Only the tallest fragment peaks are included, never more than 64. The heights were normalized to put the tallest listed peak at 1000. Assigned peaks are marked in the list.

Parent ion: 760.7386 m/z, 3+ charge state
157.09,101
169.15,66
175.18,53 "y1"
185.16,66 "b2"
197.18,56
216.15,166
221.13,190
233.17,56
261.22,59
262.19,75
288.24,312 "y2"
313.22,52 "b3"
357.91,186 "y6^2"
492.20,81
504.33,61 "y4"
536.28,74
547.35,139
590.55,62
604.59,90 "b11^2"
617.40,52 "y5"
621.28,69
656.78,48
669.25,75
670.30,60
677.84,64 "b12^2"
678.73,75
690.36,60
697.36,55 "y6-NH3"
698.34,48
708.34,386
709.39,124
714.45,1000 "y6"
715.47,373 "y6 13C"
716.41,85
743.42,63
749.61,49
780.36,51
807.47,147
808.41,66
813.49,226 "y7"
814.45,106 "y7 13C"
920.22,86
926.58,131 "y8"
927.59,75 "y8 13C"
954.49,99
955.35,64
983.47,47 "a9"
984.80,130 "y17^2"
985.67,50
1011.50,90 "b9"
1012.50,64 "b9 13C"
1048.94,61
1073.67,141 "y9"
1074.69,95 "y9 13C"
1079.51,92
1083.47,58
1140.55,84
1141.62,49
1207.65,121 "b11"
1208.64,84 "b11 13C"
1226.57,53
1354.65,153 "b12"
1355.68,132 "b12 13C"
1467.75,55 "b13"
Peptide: ALQEGNFQTPVFIVPLTDLR and a sodium ion in place of a proton (+21.982 Da), position not fixed by the fragments
Certainty: 90%

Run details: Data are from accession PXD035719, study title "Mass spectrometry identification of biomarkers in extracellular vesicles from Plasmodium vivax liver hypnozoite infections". Experimental condition: material: plasma extracellular vesicles. Enzymatic digestion was performed using trypsin. Spectra were acquired by HCD fragmentation; the instrument was Orbitrap Fusion Lumos. Expect fragment mass errors of up to 0.5 m/z.